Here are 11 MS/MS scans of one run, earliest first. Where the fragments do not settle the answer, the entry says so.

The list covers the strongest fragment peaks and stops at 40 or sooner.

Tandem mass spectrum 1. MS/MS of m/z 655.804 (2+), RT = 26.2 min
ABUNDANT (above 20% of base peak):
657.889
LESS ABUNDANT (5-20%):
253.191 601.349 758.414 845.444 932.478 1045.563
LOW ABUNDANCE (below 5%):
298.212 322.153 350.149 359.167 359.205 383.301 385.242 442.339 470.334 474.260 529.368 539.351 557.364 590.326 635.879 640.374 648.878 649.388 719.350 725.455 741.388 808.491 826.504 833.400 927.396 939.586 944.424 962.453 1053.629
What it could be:
#1 YWQNNMNNVK [90%]
Matched intensity: 4%
Matched peaks: 322.15 [a2], 944.42 [y8-NH3], 350.15 [b2], 719.35 [y6], 474.26 [y4], 833.40 [y7]

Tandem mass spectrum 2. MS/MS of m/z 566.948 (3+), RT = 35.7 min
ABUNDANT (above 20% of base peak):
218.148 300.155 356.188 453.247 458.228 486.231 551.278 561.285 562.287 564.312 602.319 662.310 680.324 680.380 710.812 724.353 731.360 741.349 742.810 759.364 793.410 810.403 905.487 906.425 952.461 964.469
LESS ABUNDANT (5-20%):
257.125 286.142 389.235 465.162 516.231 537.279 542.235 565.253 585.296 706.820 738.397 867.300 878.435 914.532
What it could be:
#1 RAEEVSSFIEFQEK [90%]
Matched intensity: 26%
Matched peaks: 759.36 [b7], 793.41 [y6], 906.43 [b8], 680.32 [y5], 741.35 [b7-H2O], 551.28 [y4], 662.31 [y5-H2O], 486.23 [b4], 878.44 [a8], 585.30 [b5]

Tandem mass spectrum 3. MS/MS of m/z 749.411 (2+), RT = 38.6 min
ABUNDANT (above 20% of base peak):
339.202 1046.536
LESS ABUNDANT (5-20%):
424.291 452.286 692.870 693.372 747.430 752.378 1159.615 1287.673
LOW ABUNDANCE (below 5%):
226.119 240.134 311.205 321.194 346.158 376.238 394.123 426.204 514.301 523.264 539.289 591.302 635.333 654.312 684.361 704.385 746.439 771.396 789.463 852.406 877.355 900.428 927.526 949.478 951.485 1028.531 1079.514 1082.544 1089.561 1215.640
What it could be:
#1 LPQLPGTSIESVEK [99%]
Matched intensity: 71%
Matched peaks: 1046.54 [y10], 339.20 [b3], 452.29 [b4], 1159.62 [y11], 424.29 [a4], 1287.67 [y12], 692.87 [y13++], 226.12 [internal-PQ], 635.33 [y12-H2O++], 321.19 [b3-H2O], 591.30 [y5], 684.36 [y13-NH3++], 704.39 [y6], 1028.53 [y10-H2O], 949.48 [y9], 311.21 [a3]

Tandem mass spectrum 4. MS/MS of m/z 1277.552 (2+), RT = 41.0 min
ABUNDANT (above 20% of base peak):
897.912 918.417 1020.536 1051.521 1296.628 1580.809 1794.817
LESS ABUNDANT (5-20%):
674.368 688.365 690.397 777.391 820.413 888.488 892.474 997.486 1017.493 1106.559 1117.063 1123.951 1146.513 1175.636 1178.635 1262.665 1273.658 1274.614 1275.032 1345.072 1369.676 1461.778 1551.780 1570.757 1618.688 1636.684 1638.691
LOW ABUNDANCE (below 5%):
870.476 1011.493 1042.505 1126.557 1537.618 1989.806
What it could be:
#1 ESETVDGEVEEEGFVPSDEVESR [60%]
Matched peaks: 918.42 [y8], 1636.68 [b15], 1017.49 [y9], 1618.69 [b15-H2O], 1537.62 [b14]

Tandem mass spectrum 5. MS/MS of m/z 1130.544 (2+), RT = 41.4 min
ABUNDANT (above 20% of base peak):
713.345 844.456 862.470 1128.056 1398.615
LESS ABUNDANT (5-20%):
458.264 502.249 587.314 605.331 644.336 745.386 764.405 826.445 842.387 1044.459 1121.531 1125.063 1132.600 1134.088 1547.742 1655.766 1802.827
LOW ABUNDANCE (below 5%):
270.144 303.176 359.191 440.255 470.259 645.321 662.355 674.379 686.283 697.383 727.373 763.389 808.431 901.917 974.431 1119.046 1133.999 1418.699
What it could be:
#1 STVAVFGTVPQEAMEPNPEEK [99%]
Matched intensity: 77%
Matched peaks: 1398.62 [y12], 844.46 [b9-H2O], 713.35 [y6], 862.47 [b9], 1802.83 [y16], 745.39 [b8-H2O], 458.26 [b5], 1655.77 [y15], 842.39 [y7], 1121.53 [prec-H2O++], 1547.74 [b15], 502.25 [y4], 1044.46 [y9], 644.34 [b7-H2O], 605.33 [b6], 587.31 [b6-H2O], 359.19 [b4], 662.36 [b7], 1418.70 [b14], 901.92 [y16++], 763.39 [b8], 686.28 [internal-PQEAME], 440.26 [b5-H2O], 270.14 [b3-H2O]

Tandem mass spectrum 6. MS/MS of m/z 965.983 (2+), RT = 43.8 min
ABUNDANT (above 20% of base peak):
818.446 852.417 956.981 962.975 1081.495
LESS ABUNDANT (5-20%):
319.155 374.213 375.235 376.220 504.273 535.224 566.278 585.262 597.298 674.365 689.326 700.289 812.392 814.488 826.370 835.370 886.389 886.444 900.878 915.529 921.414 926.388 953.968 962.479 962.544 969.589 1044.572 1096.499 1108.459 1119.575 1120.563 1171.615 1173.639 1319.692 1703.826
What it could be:
#1 QVPLC[Carbamidomethyl]DVDSVPTFVAQR [90%]
Matched intensity: 42%
Matched peaks: 852.42 [y15++], 818.45 [y7], 956.98 [prec-H2O++], 1119.58 [y10], 1703.83 [y15], 1096.50 [b10-NH3], 812.39 [b7], 700.29 [internal-PLC[Carbamidomethyl]DVD], 585.26 [internal-PLC[Carbamidomethyl]DV], 374.21 [y3]

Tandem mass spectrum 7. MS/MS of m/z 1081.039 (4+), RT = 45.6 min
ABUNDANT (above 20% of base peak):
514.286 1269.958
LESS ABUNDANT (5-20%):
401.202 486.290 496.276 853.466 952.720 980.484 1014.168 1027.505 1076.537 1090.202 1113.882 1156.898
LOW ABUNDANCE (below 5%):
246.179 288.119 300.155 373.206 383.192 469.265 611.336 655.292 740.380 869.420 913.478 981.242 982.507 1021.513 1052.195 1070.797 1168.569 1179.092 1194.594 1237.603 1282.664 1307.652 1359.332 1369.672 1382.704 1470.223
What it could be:
#1 LTGEIPEIEADLTPEEVQSEVTDAKPEEVQSEVKPEEVK [90%]
Matched intensity: 91%
Matched peaks: 1269.96 [y34+++], 514.29 [b5], 980.48 [y26+++], 1156.90 [y31+++], 401.20 [b4], 1076.54 [prec-H2O++++], 486.29 [a5], 853.47 [b8], 1113.88 [y30+++], 1014.17 [y27+++], 496.28 [b5-H2O], 1027.51 [y37++++], 1090.20 [y29+++], 1307.65 [y35+++], 982.51 [b9], 1194.59 [y32+++], 383.19 [b4-H2O], 1470.22 [y26++], 1382.70 [b13], 1359.33 [b37+++], 1179.09 [y21++], 740.38 [b7], 913.48 [y16++], 611.34 [b6], 1237.60 [y33+++], 300.16 [internal-GEI], 373.21 [a4], 1168.57 [b11], 1021.51 [y18++], 288.12 [internal-TGE], 246.18 [y2], 1369.67 [y37+++], 655.29 [internal-PEIEAD]

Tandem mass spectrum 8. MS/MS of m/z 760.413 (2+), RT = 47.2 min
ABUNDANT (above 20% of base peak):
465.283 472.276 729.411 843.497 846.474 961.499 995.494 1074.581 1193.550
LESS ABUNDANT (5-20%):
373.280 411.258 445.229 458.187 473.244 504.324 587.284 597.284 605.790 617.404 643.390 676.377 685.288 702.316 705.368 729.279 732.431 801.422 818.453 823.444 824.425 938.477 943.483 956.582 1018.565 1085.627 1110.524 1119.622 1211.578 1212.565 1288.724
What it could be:
#1 ASELTTVLM[Oxidation]VVGAGR [90%]
Matched intensity: 10%
Matched peaks: 818.45 [y8], 801.42 [y8-NH3], 1018.57 [y10], 705.37 [y7], 1119.62 [y11]

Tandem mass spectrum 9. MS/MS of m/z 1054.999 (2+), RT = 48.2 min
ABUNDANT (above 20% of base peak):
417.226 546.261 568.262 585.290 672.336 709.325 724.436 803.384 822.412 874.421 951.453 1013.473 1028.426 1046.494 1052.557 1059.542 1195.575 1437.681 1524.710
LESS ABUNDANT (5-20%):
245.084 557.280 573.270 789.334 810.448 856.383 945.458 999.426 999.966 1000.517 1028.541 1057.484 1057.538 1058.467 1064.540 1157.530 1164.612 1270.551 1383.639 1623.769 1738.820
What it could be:
#1 QLEDVSNQMLELYEQNR [99%]
Matched intensity: 61%
Matched peaks: 709.33 [y5], 546.26 [y4], 1046.49 [prec-NH3++], 822.41 [y6], 951.45 [y7], 1524.71 [y12], 585.29 [b5], 1195.58 [y9], 1437.68 [y11], 417.23 [y3], 568.26 [b5-NH3], 1028.43 [b9-NH3], 803.38 [y13-H2O++], 1383.64 [b12-NH3], 1623.77 [y13], 1064.54 [y8], 1270.55 [b11-NH3], 1738.82 [y14]

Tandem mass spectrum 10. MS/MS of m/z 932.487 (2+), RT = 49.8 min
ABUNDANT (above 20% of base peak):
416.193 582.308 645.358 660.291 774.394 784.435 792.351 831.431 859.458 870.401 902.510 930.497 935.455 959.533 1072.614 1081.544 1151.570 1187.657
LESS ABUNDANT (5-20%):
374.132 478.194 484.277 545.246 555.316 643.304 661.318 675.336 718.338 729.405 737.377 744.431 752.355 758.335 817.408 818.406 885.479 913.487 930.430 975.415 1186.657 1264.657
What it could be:
#1 SGGFESLNLGPNVFNAIK [90%]
Matched intensity: 28%
Matched peaks: 959.53 [y9], 902.51 [y8], 1072.61 [y10], 1187.66 [y11 isotope], 792.35 [b8], 1186.66 [y11], 885.48 [y8-NH3], 478.19 [b5]

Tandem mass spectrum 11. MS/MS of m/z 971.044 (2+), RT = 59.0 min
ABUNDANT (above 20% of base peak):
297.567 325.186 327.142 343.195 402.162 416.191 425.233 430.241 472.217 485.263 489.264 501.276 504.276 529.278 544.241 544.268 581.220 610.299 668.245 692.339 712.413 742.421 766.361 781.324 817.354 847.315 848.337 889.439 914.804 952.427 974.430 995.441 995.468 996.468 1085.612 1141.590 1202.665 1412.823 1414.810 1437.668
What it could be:
#1 WSALAPLPFELVISAAQK [60%]
Matched peaks: 1202.67 [y11], 1412.82 [y13], 529.28 [b5], 504.28 [y5], 327.14 [b3-H2O], 742.42 [y14++]

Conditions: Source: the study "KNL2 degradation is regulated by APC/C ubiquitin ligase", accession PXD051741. Taxon: Arabidopsis thaliana. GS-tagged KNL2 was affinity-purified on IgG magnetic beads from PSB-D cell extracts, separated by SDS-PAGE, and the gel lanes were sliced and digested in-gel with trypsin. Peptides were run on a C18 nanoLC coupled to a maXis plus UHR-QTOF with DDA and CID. Sample conditions: extract: IgG bead affinity purification, in-gel tryptic digest. The peptides result from digestion with trypsin. Instrument of acquisition: maXis.